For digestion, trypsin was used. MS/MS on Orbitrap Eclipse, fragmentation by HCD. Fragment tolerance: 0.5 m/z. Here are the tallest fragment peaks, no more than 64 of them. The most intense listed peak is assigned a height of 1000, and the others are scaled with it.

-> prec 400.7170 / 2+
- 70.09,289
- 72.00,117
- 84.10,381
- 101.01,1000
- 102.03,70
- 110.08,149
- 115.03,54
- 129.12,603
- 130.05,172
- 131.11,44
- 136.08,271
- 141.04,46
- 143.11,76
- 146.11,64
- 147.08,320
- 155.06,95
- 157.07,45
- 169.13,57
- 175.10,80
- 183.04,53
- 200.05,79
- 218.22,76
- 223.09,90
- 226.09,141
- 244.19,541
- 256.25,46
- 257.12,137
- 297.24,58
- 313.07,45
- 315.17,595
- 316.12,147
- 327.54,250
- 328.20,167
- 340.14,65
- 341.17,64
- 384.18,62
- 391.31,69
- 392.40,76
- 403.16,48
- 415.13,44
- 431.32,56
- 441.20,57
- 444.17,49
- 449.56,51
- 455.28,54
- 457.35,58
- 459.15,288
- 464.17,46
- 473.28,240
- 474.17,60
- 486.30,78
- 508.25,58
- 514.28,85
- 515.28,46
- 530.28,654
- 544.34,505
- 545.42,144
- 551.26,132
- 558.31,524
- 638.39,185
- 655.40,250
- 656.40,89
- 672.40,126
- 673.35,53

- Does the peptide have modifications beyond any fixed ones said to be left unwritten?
  No, none to report.

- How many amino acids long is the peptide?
  9 residues.

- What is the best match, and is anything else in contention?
  GAQAASPAK
How sure: very strong, 99%
Runners-up: none in contention

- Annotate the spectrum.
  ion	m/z
a2	101.01
b2	129.12
y3	315.17
y6	544.34
y1	147.08
imm. P	70.09
y7-NH3	655.40
y5	473.28
b4	328.20
y6 iso1	545.42
b3	257.12
y7	672.40
y7-NH3 iso1	656.40
b6	486.30
y2	218.22
y4-H2O	384.18
y5 iso1	474.17
y3-H2O	297.24
y5-H2O	455.28
y7 iso1	673.35

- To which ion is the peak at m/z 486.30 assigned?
  Ion b6 is the peak at m/z 486.30: the first 6 residues (GAQAAS), charge 1+.

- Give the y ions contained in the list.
  y1, y2, y3, y5, y6 and y7.

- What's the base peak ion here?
  The ion a2 gives the peak at m/z 101.01; it corresponds to the first 2 residues (GA), charge 1+, minus CO.

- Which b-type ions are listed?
  b2, b3, b4 and b6.